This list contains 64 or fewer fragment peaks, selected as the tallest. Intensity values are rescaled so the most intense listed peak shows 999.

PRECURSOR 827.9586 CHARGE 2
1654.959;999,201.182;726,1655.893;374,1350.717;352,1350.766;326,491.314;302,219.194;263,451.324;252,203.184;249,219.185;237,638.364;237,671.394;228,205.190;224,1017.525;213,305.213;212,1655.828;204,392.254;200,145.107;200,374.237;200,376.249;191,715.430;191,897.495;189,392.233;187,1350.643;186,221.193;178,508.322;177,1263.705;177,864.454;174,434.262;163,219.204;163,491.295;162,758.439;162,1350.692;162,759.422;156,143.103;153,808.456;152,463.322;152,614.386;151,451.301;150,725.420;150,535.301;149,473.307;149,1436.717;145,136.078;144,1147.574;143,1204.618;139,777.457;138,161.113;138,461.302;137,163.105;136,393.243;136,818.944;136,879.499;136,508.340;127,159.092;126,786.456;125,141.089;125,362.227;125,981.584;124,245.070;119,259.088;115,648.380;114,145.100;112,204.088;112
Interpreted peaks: [(451.324, "y1 +K(itraq8)"), (508.340, "y2 +G"), (671.394, "y3 +Y"), (758.439, "y4 +S"), (1263.705, "y9"), (491.314, "b2 +(itraq8)-SV"), (725.420, "b4 +FS"), (897.495, "b6 +TA"), (1147.574, "b8 +SY"), (1204.618, "b9 +G"), (473.307, "b2-H2O"), (808.456, "b5-H2O"), (879.499, "b6-H2O"), (463.322, "a2"), (136.078, "imm. Y"), (305.213, "tag ion")]
Proposed peptides: {"(itraq8)-SVFSTASYGK(itraq8)": "high"}
Mods: an iTRAQ 8-plex tag on the N-terminus and an iTRAQ 8-plex tag on K10; Theoretical neutral mass: 1653.9187 Da; Matched intensity: 22%; Cleavages seen: 7 of 9; Protein: Nitrile-specifier protein (Ahy_B04g068970, A0A444ZBG5); Protein positions: 224-233; Protein's organism: Arachis hypogaea; Precursor neutral mass: 1653.903 Da; Residues the ladder does not order: F3-S4, T5-A6

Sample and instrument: Organism(s): Arachis hypogaea. Conditions of this sample: run type: fraction series; material: shell; extract: high-pH reversed-phase peptide fraction; itraq channels: mixed treatment conditions. Proteolytic enzyme: trypsin. Which instrument? TripleTOF 5600.